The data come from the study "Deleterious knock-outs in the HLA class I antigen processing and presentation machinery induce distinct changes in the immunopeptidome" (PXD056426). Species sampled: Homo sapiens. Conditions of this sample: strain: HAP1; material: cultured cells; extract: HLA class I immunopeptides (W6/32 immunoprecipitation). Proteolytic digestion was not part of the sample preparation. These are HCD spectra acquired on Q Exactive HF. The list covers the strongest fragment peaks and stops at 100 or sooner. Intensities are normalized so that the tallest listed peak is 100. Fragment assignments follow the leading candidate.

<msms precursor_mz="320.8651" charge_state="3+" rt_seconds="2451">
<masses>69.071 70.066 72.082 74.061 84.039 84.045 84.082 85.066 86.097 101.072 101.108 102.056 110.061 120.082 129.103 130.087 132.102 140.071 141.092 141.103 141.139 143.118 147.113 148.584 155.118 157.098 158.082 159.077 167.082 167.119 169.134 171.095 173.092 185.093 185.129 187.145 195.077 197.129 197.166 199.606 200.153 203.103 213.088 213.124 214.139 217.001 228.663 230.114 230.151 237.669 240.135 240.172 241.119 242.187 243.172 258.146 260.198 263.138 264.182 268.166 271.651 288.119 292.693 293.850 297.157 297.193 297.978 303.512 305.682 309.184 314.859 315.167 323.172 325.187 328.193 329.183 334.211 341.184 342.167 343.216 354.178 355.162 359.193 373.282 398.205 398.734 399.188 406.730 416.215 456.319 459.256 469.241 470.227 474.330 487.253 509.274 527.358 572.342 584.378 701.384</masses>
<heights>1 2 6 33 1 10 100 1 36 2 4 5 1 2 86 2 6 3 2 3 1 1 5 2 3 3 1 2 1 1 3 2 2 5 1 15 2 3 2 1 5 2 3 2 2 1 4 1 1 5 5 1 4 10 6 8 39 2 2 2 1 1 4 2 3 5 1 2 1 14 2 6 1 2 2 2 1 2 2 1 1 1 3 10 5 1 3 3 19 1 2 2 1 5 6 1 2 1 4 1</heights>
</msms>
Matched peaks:
- 84.08: K-NH3 immonium
- 260.20: y2
- 86.10: L/I immonium
- 74.06: T immonium
- 416.22: b4
- 187.15: y3++
- 373.28: y3
- 84.05: E-H2O immonium
- 242.19: y2-H2O
- 258.15: b2
- 243.17: y2-NH3
- 487.25: b5
- 132.10: y1
- 237.67: y4++
- 398.21: b4-H2O
- 102.06: E immonium
- 474.33: y4
- 240.14: b2-H2O
- 292.69: y6-H2O++
- 584.38: y6-H2O
- 101.11: a1
- 241.12: b2-NH3
- 228.66: y4-H2O++
- 359.19: b3
- 399.19: b4-NH3
- 406.73: b8-NH3++
- 341.18: b3-H2O
- 527.36: y5-H2O
- 264.18: y5-H2O++
- 342.17: b3-NH3
- 171.10: b3-H2O++
- 469.24: b5-H2O
- 314.86: parent-H2O+++
- 459.26: a5
- 199.61: b4-H2O++
- 343.22: y7-H2O++
- 456.32: y4-H2O
- 288.12: ETG internal
- 230.11: TGA internal
- 230.15: a2
- 701.38: b7
- 470.23: b5-NH3
Interpretation: KETGATIKL (prob. 0.99)
Modifications: none; Elemental formula: C42H77N11O14; Calculated monoisotopic mass: 959.5651 Da; Precursor mass error: +8.6 ppm; Matched intensity: 63%; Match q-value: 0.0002; Neutral mass: 959.573 Da